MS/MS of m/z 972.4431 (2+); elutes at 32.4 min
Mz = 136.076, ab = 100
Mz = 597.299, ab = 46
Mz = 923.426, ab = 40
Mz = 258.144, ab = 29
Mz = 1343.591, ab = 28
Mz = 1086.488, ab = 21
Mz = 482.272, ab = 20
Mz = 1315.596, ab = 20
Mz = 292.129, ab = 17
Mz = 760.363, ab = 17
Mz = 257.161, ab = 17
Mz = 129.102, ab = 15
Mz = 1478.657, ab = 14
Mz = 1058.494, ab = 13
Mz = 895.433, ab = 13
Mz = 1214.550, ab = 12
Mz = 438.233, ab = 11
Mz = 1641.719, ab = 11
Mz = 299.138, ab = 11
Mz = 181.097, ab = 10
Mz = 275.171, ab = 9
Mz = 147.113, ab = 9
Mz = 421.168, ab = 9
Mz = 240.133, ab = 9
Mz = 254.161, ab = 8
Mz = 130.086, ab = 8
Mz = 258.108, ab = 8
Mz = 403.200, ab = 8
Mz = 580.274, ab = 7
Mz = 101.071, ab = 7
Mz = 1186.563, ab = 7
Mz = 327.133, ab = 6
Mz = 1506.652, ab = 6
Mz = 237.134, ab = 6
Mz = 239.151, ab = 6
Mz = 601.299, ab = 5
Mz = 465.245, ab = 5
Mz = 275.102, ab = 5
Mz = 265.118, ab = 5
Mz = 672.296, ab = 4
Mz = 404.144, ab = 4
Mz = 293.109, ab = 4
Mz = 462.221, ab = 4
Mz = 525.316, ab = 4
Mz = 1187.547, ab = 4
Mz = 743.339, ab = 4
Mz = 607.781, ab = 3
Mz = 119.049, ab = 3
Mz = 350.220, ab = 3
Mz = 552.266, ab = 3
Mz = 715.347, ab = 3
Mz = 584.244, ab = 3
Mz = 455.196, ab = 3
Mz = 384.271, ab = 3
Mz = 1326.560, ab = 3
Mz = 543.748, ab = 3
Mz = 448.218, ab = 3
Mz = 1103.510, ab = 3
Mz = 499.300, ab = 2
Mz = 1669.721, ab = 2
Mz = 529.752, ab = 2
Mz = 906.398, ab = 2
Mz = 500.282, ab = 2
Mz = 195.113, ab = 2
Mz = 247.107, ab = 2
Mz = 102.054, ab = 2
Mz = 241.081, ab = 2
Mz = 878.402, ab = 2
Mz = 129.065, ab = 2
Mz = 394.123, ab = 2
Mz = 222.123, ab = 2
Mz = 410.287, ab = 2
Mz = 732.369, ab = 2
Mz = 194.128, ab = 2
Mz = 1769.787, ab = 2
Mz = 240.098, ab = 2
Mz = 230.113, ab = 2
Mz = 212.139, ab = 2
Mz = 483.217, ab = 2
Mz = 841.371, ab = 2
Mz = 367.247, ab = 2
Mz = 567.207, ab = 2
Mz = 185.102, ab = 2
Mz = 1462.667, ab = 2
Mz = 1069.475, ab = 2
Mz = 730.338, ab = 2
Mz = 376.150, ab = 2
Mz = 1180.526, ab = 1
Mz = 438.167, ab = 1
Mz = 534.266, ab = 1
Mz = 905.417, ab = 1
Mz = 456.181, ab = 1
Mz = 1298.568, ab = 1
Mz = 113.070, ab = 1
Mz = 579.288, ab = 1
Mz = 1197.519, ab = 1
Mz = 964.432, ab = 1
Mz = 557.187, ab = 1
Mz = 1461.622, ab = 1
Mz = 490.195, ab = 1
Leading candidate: PRLDDYYYQEYYQK
Conf.: 99%
Other possibilities: nothing close
Chemical formula: C91H122N20O28
Matched intensity: 81%
Bond coverage: 12 of 13
Observed mass: 1942.872 Da
Peak identities: 136.08 is imm Y; 597.30 is b5; 923.43 is b7; 258.14 is y2-NH3; 1343.59 is b10; 1086.49 is b8; 482.27 is b4; 1315.60 is a10; 292.13 is internal YQ; 760.36 is b6; 257.16 is y2-H2O; 129.10 is y1-H2O; 1478.66 is a11; 1058.49 is a8; 895.43 is a7; 1214.55 is b9; 438.23 is y3; 1641.72 is a12; 299.14 is internal YY-CO; 275.17 is y2; 147.11 is y1; 254.16 is b2; 130.09 is y1-NH3; 258.11 is internal QE; 580.27 is b5-NH3; 101.07 is imm Q; 327.13 is internal YY; 1506.65 is b11; 237.13 is b2-NH3; 601.30 is y4; 465.25 is b4-NH3; 672.30 is b10^2; 462.22 is b7^2; 743.34 is b6-NH3; 607.78 is b9^2; 350.22 is b3-NH3; 455.20 is internal YYQ; 1326.56 is b10-NH3; 543.75 is b8^2; 1669.72 is b12; 906.40 is b7-NH3; 102.05 is imm E; 394.12 is internal DDY; 732.37 is a6; 240.10 is internal QE-H2O; 230.11 is internal QE-CO; 841.37 is y6-NH3; 367.25 is b3; 730.34 is y5; 905.42 is b7-H2O; 579.29 is b5-H2O; 1197.52 is b9-NH3; 557.19 is internal DDYY; 490.20 is internal YYY

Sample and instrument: The sample: run type: standard. The spectra were recorded with HCD fragmentation. The peptides are synthetic standards.